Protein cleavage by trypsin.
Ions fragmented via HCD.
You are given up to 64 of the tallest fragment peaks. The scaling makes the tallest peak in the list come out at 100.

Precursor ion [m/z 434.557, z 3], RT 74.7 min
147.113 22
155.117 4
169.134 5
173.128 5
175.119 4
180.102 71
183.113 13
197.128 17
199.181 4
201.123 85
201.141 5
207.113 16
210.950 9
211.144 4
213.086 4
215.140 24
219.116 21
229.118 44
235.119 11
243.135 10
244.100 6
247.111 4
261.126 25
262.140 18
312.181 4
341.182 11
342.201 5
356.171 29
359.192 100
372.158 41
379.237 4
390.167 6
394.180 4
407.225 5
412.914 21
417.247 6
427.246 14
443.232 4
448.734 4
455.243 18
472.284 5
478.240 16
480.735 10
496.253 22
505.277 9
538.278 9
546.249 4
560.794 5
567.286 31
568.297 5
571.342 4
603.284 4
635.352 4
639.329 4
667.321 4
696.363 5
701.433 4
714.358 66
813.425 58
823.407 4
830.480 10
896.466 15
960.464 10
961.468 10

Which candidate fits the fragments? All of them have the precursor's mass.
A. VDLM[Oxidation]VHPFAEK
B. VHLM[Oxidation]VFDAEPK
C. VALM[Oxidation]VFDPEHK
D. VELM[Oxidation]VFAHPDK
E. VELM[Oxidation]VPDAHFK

D (VELM[Oxidation]VFAHPDK).

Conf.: 99%
Fragment matches: y1 147.113; y3²⁺ 180.102; a2 201.123; int. PD 213.086; int. EL-CO 215.140; int. M[Oxidation]V-CO 219.116; b2 229.118; int. HP 235.119; int. EL 243.135; int. M[Oxidation]V 247.111; int. LM[Oxidation] 261.126; y2 262.140; y3-H2O 341.182; b3 342.201; int. FAH 356.171; y3 359.192; int. ELM[Oxidation]-H2O 372.158; int. ELM[Oxidation] 390.167; int. M[Oxidation]VF 394.180; y8-CH4SO²⁺ 448.734; int. VFAH 455.243; y4-H2O 478.240; y8²⁺ 480.735; y4 496.253; y5 567.286; y6 714.358; y7 813.425; y8-CH4SO 896.466; y8 960.464; y8 iso1 961.468